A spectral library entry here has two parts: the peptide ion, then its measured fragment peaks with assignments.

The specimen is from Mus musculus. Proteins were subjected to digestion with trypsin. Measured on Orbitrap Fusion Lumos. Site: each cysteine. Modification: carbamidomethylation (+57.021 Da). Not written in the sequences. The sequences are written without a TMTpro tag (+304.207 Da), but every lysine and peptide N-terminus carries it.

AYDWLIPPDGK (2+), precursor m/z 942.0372
[
110.0722 ... 269;
230.1707 ... 348;
303.1029 ... 384;
305.2159 ... 330 cleaved tag;
323.2260 ... 729;
508.3398 ... 392 y2;
654.3472 ... 999 b3;
720.4276 ... 302 y4;
721.4280 ... 373;
817.4788 ... 602 y5;
818.4897 ... 660;
839.4191 ... 323;
840.4243 ... 334 b4;
841.4377 ... 426;
954.5093 ... 387
]
Match probability: 99%

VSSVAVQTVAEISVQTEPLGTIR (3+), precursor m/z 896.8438
[
101.0719 ... 61 imm Q;
110.0721 ... 78;
136.0762 ... 58;
171.1141 ... 52 internal-VA;
175.1197 ... 140 y1;
195.0777 ... 56;
199.3849 ... 55;
201.0900 ... 55 internal-AE;
201.1230 ... 80 internal-TV;
212.1040 ... 207;
228.1357 ... 58 internal-VQ;
230.1718 ... 92;
305.2177 ... 82 cleaved tag;
310.1819 ... 61;
311.1715 ... 119;
339.2111 ... 91;
366.1928 ... 61;
374.7320 ... 232;
404.2859 ... 97 b1;
424.2635 ... 91;
451.3204 ... 97;
529.8133 ... 368;
538.8195 ... 162;
560.3419 ... 66 b3-H2O;
578.3522 ... 106 b3;
639.3890 ... 81 y6-NH3;
656.4089 ... 422 y6;
677.4178 ... 253 b4;
678.4311 ... 76;
748.4550 ... 999 b5;
826.0498 ... 54;
847.5243 ... 582 b6;
886.5059 ... 127 y8;
975.5735 ... 95 b7;
997.5220 ... 83 y9-NH3;
1014.5723 ... 159 y9;
1015.5530 ... 99;
1058.6224 ... 74 b8-H2O;
1076.6271 ... 79 b8;
1200.6641 ... 200 y11;
1201.6591 ... 209 y11 M+1;
1379.8361 ... 63;
1443.7983 ... 68;
1514.8538 ... 83;
1926.7471 ... 66
]
Match probability: 99%

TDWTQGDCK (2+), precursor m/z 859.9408
[
175.1198 ... 774;
185.8002 ... 208;
228.1350 ... 216;
230.1720 ... 900;
305.2162 ... 672 cleaved tag;
310.8026 ... 266;
392.1262 ... 242;
406.2683 ... 242 b1;
415.7001 ... 224;
451.3185 ... 263 y1;
521.2960 ... 999 b2;
611.3584 ... 561 y2;
679.3716 ... 277 a3;
783.3992 ... 258 y4;
1012.4987 ... 263;
1108.5388 ... 534 b7;
1564.7964 ... 407
]
Match probability: 99%

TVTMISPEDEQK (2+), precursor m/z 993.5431
[
173.1498 ... 98;
175.1199 ... 54;
205.1411 ... 60;
222.1575 ... 72;
230.1714 ... 745;
248.1928 ... 70;
296.2035 ... 138;
305.2162 ... 605 cleaved tag;
323.2254 ... 54;
362.2371 ... 71;
388.2895 ... 162;
406.2632 ... 338 b1;
408.2609 ... 137;
409.2106 ... 52;
411.2322 ... 87;
424.2893 ... 70;
436.2567 ... 555;
450.3215 ... 59;
451.3217 ... 999 y1;
452.2740 ... 209;
477.3380 ... 76 a2;
505.3310 ... 234 b2;
519.2919 ... 53;
543.2427 ... 54;
555.3312 ... 93;
558.2968 ... 180;
562.3542 ... 64 y2-NH3;
565.3647 ... 137;
566.3497 ... 285;
579.3825 ... 99 y2;
583.3205 ... 213;
588.3685 ... 83 b3-H2O;
606.3829 ... 430 b3;
679.4061 ... 169;
689.3416 ... 157;
698.3527 ... 623;
708.4215 ... 154 y3;
713.4162 ... 359;
716.3627 ... 238;
719.4167 ... 183 b4-H2O;
722.4583 ... 58;
737.4172 ... 417 b4;
746.3583 ... 72;
750.4494 ... 142;
764.3854 ... 277;
820.4020 ... 71;
822.5101 ... 71 a5;
823.4537 ... 102 y4;
838.4346 ... 156;
844.4661 ... 166;
850.5034 ... 272 b5;
879.4875 ... 164;
893.4470 ... 55;
894.4388 ... 68;
913.5144 ... 54;
919.5082 ... 150;
937.5412 ... 232 b6;
948.5293 ... 59;
963.5153 ... 133;
975.5278 ... 298;
976.5143 ... 210;
1049.5442 ... 312 y6;
1136.5679 ... 208 y7;
1137.5867 ... 70
]
Match probability: 99%

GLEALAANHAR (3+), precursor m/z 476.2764
[
102.0554 ... 272 imm E;
110.0717 ... 334 imm H;
112.0865 ... 36 imm R-NH3;
115.0870 ... 56;
116.0713 ... 38;
120.0701 ... 27;
120.0811 ... 87;
157.1340 ... 74 internal-AL-CO;
158.0926 ... 66 y1-NH3;
159.0922 ... 99;
170.0609 ... 47;
175.1197 ... 292 y1;
185.1287 ... 49 internal-AL;
192.1126 ... 32 y3^2+;
209.1033 ... 58 internal-HA;
224.1169 ... 21 internal-NH-CO;
230.1710 ... 53;
232.1075 ... 35;
246.1575 ... 119 y2;
249.1332 ... 44 y4^2+;
252.1097 ... 69 internal-NH;
272.1349 ... 37;
272.1717 ... 28;
276.1387 ... 33 y5-NH3^2+;
284.6507 ... 52 y5^2+;
305.2153 ... 33 cleaved tag;
306.1217 ... 42;
320.1707 ... 63 y6^2+;
323.1480 ... 65 internal-ANH;
323.2264 ... 41;
362.2370 ... 266 b1;
366.1899 ... 135 y3-NH3;
377.1556 ... 25;
383.2149 ... 107 y3;
394.1882 ... 45;
414.1966 ... 38;
437.2263 ... 36;
442.1949 ... 168;
442.2670 ... 31;
447.3275 ... 99 a2;
451.3220 ... 56;
458.2285 ... 22;
459.2184 ... 131;
463.2084 ... 25;
465.2217 ... 40;
480.2338 ... 75 y4-NH3;
497.2592 ... 173 y4;
551.2724 ... 66 y5-NH3;
568.2982 ... 420 y5;
576.3704 ... 103 a3;
603.3658 ... 62;
604.3649 ... 999 b3;
622.3060 ... 101 y6-NH3;
636.3281 ... 24;
639.3341 ... 644 y6;
647.4097 ... 133 a4;
674.4023 ... 28;
675.4017 ... 775 b4;
735.3990 ... 28 y7-NH3;
752.4232 ... 124 y7;
788.4871 ... 76 b5;
823.4504 ... 101 y8;
824.4679 ... 32;
952.4856 ... 29
]
Match probability: 99%